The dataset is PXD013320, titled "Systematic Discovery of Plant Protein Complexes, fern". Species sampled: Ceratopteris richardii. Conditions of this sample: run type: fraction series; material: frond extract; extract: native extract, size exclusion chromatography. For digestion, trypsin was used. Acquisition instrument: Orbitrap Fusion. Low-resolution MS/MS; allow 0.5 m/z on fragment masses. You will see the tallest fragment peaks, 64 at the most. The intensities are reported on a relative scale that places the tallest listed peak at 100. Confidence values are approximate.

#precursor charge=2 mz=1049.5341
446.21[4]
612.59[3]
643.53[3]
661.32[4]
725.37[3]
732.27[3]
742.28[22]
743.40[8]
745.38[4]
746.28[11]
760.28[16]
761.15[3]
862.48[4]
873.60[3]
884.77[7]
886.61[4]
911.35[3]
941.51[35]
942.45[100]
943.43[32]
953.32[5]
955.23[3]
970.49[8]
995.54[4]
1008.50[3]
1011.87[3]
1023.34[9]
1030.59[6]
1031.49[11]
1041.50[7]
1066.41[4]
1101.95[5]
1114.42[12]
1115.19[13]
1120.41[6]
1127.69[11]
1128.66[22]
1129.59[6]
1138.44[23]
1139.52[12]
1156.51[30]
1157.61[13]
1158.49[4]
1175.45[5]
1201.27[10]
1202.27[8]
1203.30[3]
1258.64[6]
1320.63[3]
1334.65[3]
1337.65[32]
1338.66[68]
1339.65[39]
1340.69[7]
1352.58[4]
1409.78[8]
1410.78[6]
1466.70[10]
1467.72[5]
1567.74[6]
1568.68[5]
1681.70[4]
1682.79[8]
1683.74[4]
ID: GMGAVDTGAPLSVPVGQN[Deamidated]TLGR
Assignment confidence: 80%
Other candidates: GMGAVDTGAPLSVPVGQ[Deamidated]NTLGR 15%
The site of the modification is ambiguous.
Annotation (top candidate):
446.21[4] <y4>
612.59[3] <n/a>
643.53[3] <n/a>
661.32[4] <n/a>
725.37[3] <n/a>
732.27[3] <a9>
742.28[22] <b9-H2O>
743.40[8] <b9-H2O isotope>
745.38[4] <n/a>
746.28[11] <y7>
760.28[16] <b9>
761.15[3] <b9 isotope>
862.48[4] <n/a>
873.60[3] <n/a>
884.77[7] <n/a>
886.61[4] <n/a>
911.35[3] <n/a>
941.51[35] <n/a>
942.45[100] <y9>
943.43[32] <y9 isotope>
953.32[5] <n/a>
955.23[3] <n/a>
970.49[8] <b11>
995.54[4] <n/a>
1008.50[3] <n/a>
1011.87[3] <n/a>
1023.34[9] <n/a>
1030.59[6] <n/a>
1031.49[11] <n/a>
1041.50[7] <y10>
1066.41[4] <n/a>
1101.95[5] <n/a>
1114.42[12] <n/a>
1115.19[13] <n/a>
1120.41[6] <n/a>
1127.69[11] <n/a>
1128.66[22] <y11>
1129.59[6] <y11 isotope>
1138.44[23] <b13-H2O>
1139.52[12] <b13-H2O isotope>
1156.51[30] <b13>
1157.61[13] <b13 isotope>
1158.49[4] <n/a>
1175.45[5] <n/a>
1201.27[10] <n/a>
1202.27[8] <n/a>
1203.30[3] <n/a>
1258.64[6] <n/a>
1320.63[3] <y13-H2O>
1334.65[3] <b15-H2O>
1337.65[32] <n/a>
1338.66[68] <y13>
1339.65[39] <y13 isotope>
1340.69[7] <n/a>
1352.58[4] <b15>
1409.78[8] <y14>
1410.78[6] <y14 isotope>
1466.70[10] <y15>
1467.72[5] <y15 isotope>
1567.74[6] <y16>
1568.68[5] <y16 isotope>
1681.70[4] <n/a>
1682.79[8] <y17>
1683.74[4] <y17 isotope>